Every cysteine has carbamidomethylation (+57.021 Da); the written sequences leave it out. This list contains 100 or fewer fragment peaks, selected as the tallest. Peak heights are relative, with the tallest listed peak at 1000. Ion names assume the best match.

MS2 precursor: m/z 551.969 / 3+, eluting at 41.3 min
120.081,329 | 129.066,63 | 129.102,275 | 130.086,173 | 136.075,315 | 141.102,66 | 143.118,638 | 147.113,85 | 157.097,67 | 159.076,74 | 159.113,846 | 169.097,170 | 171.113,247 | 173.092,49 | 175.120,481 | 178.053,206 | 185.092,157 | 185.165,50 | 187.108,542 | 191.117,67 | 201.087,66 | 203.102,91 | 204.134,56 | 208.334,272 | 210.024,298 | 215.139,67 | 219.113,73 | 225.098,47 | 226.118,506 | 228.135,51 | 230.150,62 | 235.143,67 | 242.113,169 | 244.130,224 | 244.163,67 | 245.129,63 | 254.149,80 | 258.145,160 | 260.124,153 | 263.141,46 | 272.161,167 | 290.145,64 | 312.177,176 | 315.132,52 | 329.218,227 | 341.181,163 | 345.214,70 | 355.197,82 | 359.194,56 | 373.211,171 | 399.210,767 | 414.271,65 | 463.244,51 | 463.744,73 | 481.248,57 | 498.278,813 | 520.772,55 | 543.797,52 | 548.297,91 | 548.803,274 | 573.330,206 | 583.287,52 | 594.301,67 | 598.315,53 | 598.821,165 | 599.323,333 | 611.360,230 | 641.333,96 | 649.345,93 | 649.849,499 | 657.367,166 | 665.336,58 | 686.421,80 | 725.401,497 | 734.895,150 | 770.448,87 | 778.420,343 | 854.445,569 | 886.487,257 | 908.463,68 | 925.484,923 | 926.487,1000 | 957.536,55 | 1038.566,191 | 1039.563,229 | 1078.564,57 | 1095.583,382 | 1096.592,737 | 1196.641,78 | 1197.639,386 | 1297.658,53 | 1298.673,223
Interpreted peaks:
y8 isotope 926.49
y8 925.48
a2 159.11
y4 498.28
y3 399.21
int. GI-CO 143.12
y7 854.45
b2 187.11
b3-H2O 226.12
y6 725.40
y1 175.12
y10 1095.58
int. GI 171.11
y5 611.36
y9 isotope 1039.56
b3 244.13
y9 1038.57
y2 312.18
b2-H2O 169.10
int. TTG-H2O 242.11
int. GIT 272.16
y11^2+ 598.82
int. SGI 258.15
int. TT-H2O 185.09
int. TTG 260.12
y12^2+ 649.35
y10^2+ 548.30
int. TT 203.10
int. GIT-H2O 254.15
y11 1196.64
int. TG 159.08
y8-NH3 908.46
int. IT 215.14
int. AE 201.09
y10-NH3 1078.56
y4-NH3 481.25
int. SGIT 359.19
b7-H2O 598.32
int. AEN 315.13
int. NI 228.14
y8^2+ 463.24
int. AE-CO 173.09
int. SH 225.10
Best match: VSGITTGLAENIVSHR
Posterior probability: 99%
Alternative assignments: none in contention
Modifications: none
Calculated monoisotopic mass: 1652.8846 Da
Explained intensity: 60%
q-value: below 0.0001
Protein: Transcriptional accessory protein (RAM_07875, A0A9R0U717)
Protein positions: 511-526
Taxon: Amycolatopsis mediterranei
Observed mass: 1652.885 Da
Residues the ladder does not order: V1-S2

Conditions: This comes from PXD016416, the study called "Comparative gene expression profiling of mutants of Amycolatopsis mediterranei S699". This one is from Amycolatopsis mediterranei S699. Recorded for this sample: material: cells. Proteins were digested with trypsin. Instrument of acquisition: Q Exactive.